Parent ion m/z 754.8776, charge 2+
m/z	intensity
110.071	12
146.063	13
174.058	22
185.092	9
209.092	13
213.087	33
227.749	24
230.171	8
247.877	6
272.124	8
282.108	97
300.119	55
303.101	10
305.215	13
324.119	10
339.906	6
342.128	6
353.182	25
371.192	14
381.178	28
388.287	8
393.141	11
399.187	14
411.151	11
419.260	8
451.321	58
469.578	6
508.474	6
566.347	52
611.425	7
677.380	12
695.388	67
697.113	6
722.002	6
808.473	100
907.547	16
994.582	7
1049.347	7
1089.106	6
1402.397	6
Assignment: [Acetyl]-MEPDSVIEDK[TMTpro]
Match probability: 99%
Formula: C58[13C]7H106N12[15N]2O24S
Monoisotopic mass: 1507.7401 Da
Intensity explained: 72%
Protein: F-box/WD repeat-containing protein 11 (FBXW11, Q9UKB1)
Species: Homo sapiens
Measured neutral mass: 1507.741 Da
Peaks accounted for: 808.473 y4+, 282.108 int PDS-H2O, 695.388 y3+, 451.321 y1+, 300.119 int PDS, 566.347 y2+, 213.087 int PD, 174.058 b1+, 907.547 y5+, 399.187 int PDSV, 146.063 a1+, 305.215 intact tag, 677.380 y3-H2O+, 324.119 int EPD-H2O, 303.101 b2+, 185.092 int PD-CO, 994.582 y6+, 342.128 int EPD

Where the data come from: Origin (species): Homo sapiens. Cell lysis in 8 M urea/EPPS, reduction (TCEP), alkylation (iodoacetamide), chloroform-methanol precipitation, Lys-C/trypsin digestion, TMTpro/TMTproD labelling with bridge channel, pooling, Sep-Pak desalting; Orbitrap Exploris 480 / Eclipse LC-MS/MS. Sample details: material: cells. The digest was prepared with trypsin. MS/MS fragmentation: HCD.